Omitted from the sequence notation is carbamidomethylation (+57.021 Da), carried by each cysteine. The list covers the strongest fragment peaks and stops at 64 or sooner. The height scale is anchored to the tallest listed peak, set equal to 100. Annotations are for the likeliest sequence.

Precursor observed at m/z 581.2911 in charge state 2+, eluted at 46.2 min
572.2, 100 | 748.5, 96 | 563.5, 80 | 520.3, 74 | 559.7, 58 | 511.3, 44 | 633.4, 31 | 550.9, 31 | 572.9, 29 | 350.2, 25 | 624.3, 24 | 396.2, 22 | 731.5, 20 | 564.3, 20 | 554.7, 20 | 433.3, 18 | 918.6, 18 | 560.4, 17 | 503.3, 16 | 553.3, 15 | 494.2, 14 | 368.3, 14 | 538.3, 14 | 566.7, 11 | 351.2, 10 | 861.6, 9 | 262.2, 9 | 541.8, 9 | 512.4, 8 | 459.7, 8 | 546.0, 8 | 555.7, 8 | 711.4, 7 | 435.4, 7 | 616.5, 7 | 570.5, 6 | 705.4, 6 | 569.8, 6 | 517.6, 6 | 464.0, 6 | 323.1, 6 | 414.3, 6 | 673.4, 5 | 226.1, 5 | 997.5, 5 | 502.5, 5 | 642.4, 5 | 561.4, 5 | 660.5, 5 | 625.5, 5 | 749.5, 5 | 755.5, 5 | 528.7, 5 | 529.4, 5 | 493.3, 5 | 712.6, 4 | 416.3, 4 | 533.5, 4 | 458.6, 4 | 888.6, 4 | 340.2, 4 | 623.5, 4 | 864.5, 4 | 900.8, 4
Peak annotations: 262.2 y2 | 433.3 y3 | 520.3 y4 | 633.4 y5 | 748.5 y6 | 861.6 y7 | 918.6 y8 | 414.3 b4 | 642.4 b6 | 416.3 y3-NH3 | 503.3 y4-NH3 | 731.5 y6-NH3 | 226.1 b2-H2O | 396.2 b4-H2O | 511.3 b5-H2O | 624.3 b6-H2O | 711.4 b7-H2O | 997.5 b9-H2O | 572.2 precursor-H2O²⁺ | 512.4 b5-H2O 13C | 749.5 y6 13C
Peptide matches: {"ENGIDLSK[Carbamyl]DK": 0.90}
PTMs: carbamylation on K8; Monoisotopic mass: 1160.5673 Da; Error: +0.3 ppm; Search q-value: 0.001; Species: Bacillus subtilis; Precursor neutral mass: 1160.568 Da; Order not fixed by the main ion series: E1-N2, D9-K10

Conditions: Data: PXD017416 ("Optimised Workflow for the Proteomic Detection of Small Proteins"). Source species: Bacillus subtilis subsp. subtilis str. 168. Experimental condition: strain: 168 trp+; material: cells; extract: Lys-C digest; method: LTQ Orbitrap Elite, CID. Fragmentation technique: CID. Low-resolution MS/MS; allow 0.5 m/z on fragment masses.